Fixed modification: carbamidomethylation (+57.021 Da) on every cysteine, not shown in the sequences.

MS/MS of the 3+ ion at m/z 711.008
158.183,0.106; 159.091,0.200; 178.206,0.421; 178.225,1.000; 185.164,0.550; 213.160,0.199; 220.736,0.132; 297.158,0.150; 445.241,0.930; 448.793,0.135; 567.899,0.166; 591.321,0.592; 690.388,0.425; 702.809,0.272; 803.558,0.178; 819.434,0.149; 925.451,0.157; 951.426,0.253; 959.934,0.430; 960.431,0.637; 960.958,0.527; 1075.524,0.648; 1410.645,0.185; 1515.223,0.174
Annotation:
591.321: y4
690.388: y5 +V
819.434: y6 +E
959.934: y15^2
213.160: b2 +VI
951.426: y15-17^2
185.164: a2
960.431: y15^2+i
ID: VILEEHSTCENEVSK(gg)SR, 0.90
PTMs: a diglycine remnant of ubiquitin on K15 | Elemental formula: C86H143N27O34S | Calculated mass: 2130.0011 Da | Intensity explained: 38% | Backbone bonds with an ion: 4 of 16 | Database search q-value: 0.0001 | Taxon: Homo sapiens | Order not fixed by the main ion series: V1-I2, L3-N11, S14-R17

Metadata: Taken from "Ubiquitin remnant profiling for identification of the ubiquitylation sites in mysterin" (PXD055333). Species of origin: Homo sapiens. Experimental condition: strain: HEK293T; material: cells; genotype: mysterin RING finger and ATPase mutant (H4014N/K2426A/K2775A) overexpression; extract: K-ε-GG ubiquitin remnant peptide enrichment. Enzymatic digestion was performed using trypsin. Peptides were fragmented with HCD and the spectra were recorded on Orbitrap Fusion Lumos.